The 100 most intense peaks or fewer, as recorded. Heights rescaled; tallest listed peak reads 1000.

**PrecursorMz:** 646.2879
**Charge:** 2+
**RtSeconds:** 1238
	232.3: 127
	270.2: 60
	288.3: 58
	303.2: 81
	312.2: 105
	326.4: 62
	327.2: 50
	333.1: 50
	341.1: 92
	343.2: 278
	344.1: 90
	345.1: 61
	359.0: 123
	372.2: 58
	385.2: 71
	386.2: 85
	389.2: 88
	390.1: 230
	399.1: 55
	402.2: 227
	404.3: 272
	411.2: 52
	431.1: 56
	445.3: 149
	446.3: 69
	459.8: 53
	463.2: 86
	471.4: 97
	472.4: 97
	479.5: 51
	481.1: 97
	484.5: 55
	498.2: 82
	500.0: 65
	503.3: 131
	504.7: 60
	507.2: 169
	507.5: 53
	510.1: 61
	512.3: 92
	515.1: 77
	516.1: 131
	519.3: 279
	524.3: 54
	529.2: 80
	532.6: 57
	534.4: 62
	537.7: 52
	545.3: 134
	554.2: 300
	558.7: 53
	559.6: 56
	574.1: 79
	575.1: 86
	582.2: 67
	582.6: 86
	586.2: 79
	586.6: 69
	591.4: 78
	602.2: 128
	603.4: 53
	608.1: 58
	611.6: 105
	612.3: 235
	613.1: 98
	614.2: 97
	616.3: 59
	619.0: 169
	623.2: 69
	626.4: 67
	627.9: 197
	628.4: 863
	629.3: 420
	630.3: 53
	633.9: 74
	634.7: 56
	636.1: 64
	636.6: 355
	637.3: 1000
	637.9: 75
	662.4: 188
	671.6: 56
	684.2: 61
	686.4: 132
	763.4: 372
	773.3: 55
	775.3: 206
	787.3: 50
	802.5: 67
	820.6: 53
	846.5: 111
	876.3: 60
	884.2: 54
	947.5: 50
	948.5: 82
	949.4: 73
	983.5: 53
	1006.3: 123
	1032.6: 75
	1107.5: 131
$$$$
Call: LATNEDEEGTGR
Reliability: 0.99
Also possible: nothing close
Mass error: -5.8 ppm
Explained intensity: 21%
Peak labels:
637.3: p-H2O^2
763.4: y(7)
554.2: y(10)^2
519.3: y(5)
1107.5: y(10)
232.3: y(2)
512.3: b(5)-NH3
529.2: b(5)
616.3: a(6)
773.3: b(7)

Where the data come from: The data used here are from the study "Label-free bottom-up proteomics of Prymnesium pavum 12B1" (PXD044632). Organism(s): Prymnesium parvum. Sample details: strain: 12B1; material: lyophilized cell pellet; extract: tryptic peptides (urea/SDS lysate). Digestion of the proteins employed trypsin. Acquisition details: instrument Orbitrap Fusion, fragmentation CID. Fragment masses are of low resolution, good to about 0.5 m/z.